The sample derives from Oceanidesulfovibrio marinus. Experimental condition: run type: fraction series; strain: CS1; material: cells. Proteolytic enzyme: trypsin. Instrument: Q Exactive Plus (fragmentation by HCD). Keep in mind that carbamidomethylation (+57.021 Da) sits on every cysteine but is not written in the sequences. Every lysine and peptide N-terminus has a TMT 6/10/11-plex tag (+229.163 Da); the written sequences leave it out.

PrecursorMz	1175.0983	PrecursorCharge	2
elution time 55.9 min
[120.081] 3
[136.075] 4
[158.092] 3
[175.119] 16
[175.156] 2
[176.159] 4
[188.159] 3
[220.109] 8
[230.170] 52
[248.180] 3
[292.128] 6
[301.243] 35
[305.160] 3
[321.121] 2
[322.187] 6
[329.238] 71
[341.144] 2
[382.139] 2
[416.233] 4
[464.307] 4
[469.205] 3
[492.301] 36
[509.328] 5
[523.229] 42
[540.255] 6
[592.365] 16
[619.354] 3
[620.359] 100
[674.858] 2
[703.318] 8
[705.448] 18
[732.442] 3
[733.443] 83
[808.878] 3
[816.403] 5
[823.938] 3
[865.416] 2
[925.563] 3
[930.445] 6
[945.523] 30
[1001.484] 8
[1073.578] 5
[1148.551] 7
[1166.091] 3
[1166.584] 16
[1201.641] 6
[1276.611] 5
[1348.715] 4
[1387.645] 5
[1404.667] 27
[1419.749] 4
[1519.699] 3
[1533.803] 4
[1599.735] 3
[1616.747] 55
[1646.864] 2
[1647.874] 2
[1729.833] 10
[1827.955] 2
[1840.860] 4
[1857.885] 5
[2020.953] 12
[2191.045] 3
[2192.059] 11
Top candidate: VYQLPDQQFANLYW(diox)FR
Estimated confidence: 90%
PTMs: dioxidation on W14; Monoisotopic mass: 2348.1793 Da; Mass error: +1.2 ppm; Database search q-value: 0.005; Order taken from the database: none
Fragment assignments: 120.081 [imm(F)], 136.075 [imm(Y)], 158.092 [y1-NH3], 175.119 [y1], 230.170 [intact tag], 292.128 [int(YQ)], 301.243 [a1], 305.160 [y2-NH3], 322.187 [y2], 329.238 [b1], 341.144 [int(PDQ)], 382.139 [int(YW(diox))], 464.307 [a2], 469.205 [int(PDQQ)], 492.301 [b2], 523.229 [y3-NH3], 540.255 [y3], 592.365 [a3], 620.359 [b3], 703.318 [y4], 705.448 [a4], 733.443 [b4], 808.878 [y12^2+], 816.403 [y5], 865.416 [y13^2+], 930.445 [y6], 945.523 [b6], 1001.484 [y7], 1073.578 [b7], 1148.551 [y8], 1166.091 [precursor-H2O^2+], 1166.584 [precursor-NH3^2+], 1201.641 [b8], 1276.611 [y9], 1348.715 [b9], 1387.645 [y10-NH3], 1404.667 [y10], 1419.749 [b10], 1519.699 [y11], 1616.747 [y12], 1646.864 [b12], 1647.874 [b12 isotope], 1729.833 [y13], 1840.860 [y14-NH3], 1857.885 [y14], 2020.953 [y15]